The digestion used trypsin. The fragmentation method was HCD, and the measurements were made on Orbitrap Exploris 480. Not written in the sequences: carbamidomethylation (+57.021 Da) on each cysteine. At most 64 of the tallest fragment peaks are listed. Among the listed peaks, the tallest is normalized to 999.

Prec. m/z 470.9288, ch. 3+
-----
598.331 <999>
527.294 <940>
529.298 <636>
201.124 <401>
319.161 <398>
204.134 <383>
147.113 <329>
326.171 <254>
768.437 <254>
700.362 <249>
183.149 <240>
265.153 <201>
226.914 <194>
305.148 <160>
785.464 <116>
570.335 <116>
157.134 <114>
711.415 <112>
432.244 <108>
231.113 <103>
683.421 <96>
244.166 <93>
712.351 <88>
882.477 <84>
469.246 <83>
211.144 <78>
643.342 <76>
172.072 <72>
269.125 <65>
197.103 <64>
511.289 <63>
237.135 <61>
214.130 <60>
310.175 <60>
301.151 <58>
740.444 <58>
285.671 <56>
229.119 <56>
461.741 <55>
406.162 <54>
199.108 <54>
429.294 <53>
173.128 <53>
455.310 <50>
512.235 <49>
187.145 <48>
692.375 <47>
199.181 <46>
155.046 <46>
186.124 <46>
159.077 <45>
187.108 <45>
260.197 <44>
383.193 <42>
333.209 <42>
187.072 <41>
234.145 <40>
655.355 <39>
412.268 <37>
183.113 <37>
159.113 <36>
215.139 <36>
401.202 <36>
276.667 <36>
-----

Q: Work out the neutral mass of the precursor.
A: It comes to 1409.765 Da, via (m/z − 1.00728) × 3.

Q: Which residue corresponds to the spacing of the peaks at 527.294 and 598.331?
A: It works out to 71.037, which fits alanine (A) (residue mass 71.037).

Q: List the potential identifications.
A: {"GRVVDALGNPIDGK": "99%"}

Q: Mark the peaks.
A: 598.331 is b6, 527.294 is b5, 529.298 is y5, 201.124 is internal ID-CO, 319.161 is y3, 204.134 is y2, 147.113 is y1, 326.171 is internal PID, 768.437 is b8, 700.362 is y7, 183.149 is internal PI-CO, 265.153 is y5++, 570.335 is a6, 711.415 is b7, 432.244 is y4, 683.421 is a7, 882.477 is b9, 211.144 is internal PI, 643.342 is y6, 172.072 is internal GN, 269.125 is internal GNP, 197.103 is b2-NH3, 511.289 is y5-H2O, 214.130 is b2, 301.151 is y3-H2O, 740.444 is a8, 229.119 is internal ID, 186.124 is y2-H2O, 159.077 is internal DA-CO, 187.108 is y2-NH3, 383.193 is internal PIDG, 187.072 is internal DA, 412.268 is b4

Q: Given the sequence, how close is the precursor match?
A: The error is +1.3 ppm relative to the theoretical m/z of 470.9282.

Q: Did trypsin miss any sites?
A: n = 1; after R2.

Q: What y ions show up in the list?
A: y1, y2, y3, y4, y5, y6 and y7.